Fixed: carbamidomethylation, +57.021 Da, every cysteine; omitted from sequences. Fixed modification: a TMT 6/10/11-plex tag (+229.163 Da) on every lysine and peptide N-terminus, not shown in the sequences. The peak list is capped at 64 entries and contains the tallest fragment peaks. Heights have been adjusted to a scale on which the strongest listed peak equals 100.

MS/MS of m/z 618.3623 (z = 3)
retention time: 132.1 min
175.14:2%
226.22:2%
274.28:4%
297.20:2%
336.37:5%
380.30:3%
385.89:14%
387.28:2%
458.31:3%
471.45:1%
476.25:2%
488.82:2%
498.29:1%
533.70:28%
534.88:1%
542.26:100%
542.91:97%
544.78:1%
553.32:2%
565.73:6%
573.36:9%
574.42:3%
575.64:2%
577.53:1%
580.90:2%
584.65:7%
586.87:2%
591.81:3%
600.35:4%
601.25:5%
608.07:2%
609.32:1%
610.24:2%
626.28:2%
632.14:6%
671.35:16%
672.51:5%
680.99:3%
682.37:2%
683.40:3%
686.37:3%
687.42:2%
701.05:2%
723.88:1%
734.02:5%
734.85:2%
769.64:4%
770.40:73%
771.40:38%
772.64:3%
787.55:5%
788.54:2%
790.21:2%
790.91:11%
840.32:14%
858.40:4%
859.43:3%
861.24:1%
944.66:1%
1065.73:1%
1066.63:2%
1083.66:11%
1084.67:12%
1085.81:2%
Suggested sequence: GIAEAVPQATLDALVR
Match probability: 99%
Not ruled out: -
Modified residues: only the fixed ones | Molecular formula: C79[13C]4H142N21[15N]O25 | Intensity explained: 64% | Backbone bonds with an ion: 11 of 15 | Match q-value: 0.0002 | Taxon: Paratrimastix pyriformis | Observed mass: 1852.065 Da
Interpreted peaks:
y10++	542.26
b6	770.40
b6 M+1	771.40
b9++ or y10-H2O++	533.70
b5	671.35
b15++	840.32
b6++	385.89
y10	1083.66
b14++	790.91
y5	573.36
b13++	734.02
y7	787.55
b5 M+1	672.51
b4	600.35
y2	274.28
y8	858.40
y6	686.37
y4	458.31
y11++	591.81
y5 M+1	574.42
y8 M+1	859.43
y7 M+1	788.54
y3	387.28
y1	175.14

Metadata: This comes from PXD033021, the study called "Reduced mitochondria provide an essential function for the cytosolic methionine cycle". Organism(s): Paratrimastix pyriformis. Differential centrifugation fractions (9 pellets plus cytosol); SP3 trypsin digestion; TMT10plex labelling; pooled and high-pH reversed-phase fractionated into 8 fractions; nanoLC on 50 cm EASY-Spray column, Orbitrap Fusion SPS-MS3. Conditions of this sample: material: cells; tmt channels: differential centrifugation subcellular fractions (LOPIT). Digestion protease: trypsin. Tandem mass spectra were obtained on Orbitrap Fusion by means of CID fragmentation. MS2 resolution: low (0.5 m/z tolerance).